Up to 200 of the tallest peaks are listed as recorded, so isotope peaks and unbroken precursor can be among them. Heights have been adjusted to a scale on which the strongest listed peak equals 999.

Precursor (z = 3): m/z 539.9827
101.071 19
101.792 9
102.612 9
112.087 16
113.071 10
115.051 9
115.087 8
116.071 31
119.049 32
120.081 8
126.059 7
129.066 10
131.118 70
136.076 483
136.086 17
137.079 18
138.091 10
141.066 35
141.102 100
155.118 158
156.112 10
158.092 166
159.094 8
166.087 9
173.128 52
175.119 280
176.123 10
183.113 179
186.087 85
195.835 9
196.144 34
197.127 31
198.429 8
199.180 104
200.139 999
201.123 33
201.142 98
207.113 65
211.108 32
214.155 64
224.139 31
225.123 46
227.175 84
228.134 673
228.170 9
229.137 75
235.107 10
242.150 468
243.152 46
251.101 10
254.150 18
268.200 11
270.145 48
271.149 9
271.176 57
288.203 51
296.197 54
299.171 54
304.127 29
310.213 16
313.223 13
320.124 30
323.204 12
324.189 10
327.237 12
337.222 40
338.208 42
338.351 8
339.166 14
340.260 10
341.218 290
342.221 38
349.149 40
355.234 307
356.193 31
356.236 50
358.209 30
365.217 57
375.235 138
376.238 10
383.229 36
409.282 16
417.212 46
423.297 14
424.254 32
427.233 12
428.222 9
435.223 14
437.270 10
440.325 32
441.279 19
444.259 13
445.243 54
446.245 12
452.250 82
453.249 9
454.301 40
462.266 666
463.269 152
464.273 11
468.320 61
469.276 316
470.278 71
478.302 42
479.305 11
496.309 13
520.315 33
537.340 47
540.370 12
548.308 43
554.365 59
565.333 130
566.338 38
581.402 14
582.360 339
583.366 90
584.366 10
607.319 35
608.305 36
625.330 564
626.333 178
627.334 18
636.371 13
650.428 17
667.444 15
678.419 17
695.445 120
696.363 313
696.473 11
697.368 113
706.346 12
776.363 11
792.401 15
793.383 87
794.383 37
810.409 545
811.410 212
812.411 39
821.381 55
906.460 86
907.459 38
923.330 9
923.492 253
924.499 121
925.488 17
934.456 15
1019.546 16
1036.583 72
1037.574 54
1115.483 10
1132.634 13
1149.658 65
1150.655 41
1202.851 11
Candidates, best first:
- NIIQLIINAYSSIR | 99%
Modifications: none
Species: Mus musculus
Precursor neutral mass: 1616.926 Da
Ions assigned: [(101.071, "imm(Q)"), (112.087, "imm(R-NH3)"), (136.076, "imm(Y)"), (137.079, "imm(Y) isotope"), (158.092, "y1-NH3"), (159.094, "y1-NH3 isotope"), (173.128, "internal SI-CO"), (175.119, "y1"), (176.123, "y1 isotope"), (183.113, "internal SI-H2O"), (186.087, "internal NA"), (199.180, "internal II-CO"), (200.139, "a2"), (201.123, "internal SI"), (201.142, "a2 isotope"), (207.113, "internal AY-CO"), (211.108, "b2-NH3"), (214.155, "internal IQ-CO"), (227.175, "internal II"), (228.134, "b2"), (229.137, "b2 isotope"), (235.107, "internal AY"), (242.150, "internal IQ"), (243.152, "internal IQ isotope"), (251.101, "internal YS"), (271.176, "y2-NH3"), (288.203, "y2"), (299.171, "internal INA"), (313.223, "a3"), (323.204, "b3-H2O"), (324.189, "b3-NH3"), (340.260, "internal LII"), (341.218, "b3"), (342.221, "b3 isotope"), (349.149, "internal NAY"), (355.234, "internal IIQ"), (356.236, "internal IIQ isotope"), (358.209, "y3-NH3"), (375.235, "y3"), (376.238, "y3 isotope"), (441.279, "a4"), (444.259, "y4-H2O"), (445.243, "y4-NH3"), (446.245, "y4-NH3 isotope"), (452.250, "b4-NH3"), (453.249, "b4-NH3 isotope"), (454.301, "internal LIIN"), (462.266, "y4"), (463.269, "y4 isotope"), (464.273, "y12^3+"), (468.320, "internal IIQL"), (469.276, "b4"), (470.278, "b4 isotope"), (554.365, "a5"), (565.333, "b5-NH3"), (566.338, "b5-NH3 isotope"), (582.360, "b5"), (583.366, "b5 isotope"), (584.366, "b5 2nd isotope"), (607.319, "y5-H2O"), (608.305, "y5-NH3"), (625.330, "y5"), (626.333, "y5 isotope"), (627.334, "y5 2nd isotope"), (678.419, "b6-NH3"), (695.445, "b6"), (696.363, "y6"), (697.368, "y6 isotope"), (792.401, "y7-H2O"), (793.383, "y7-NH3"), (794.383, "y7-NH3 isotope"), (810.409, "y7"), (811.410, "y7 isotope"), (812.411, "y7 2nd isotope"), (906.460, "y8-NH3"), (907.459, "y8-NH3 isotope"), (923.492, "y8"), (924.499, "y8 isotope"), (1019.546, "y9-NH3"), (1036.583, "y9"), (1132.634, "y10-NH3"), (1149.658, "y10"), (1150.655, "y10 isotope")]

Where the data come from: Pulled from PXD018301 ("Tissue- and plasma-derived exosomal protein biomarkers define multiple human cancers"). The study's record names Homo sapiens and Mus musculus. The sample: strain: Pan02 (pancreatic cancer cell line); material: exosomes from cell culture supernatant; extract: sequential ultracentrifugation, tryptic digest. Cleavage enzyme: trypsin. Fragmented by HCD.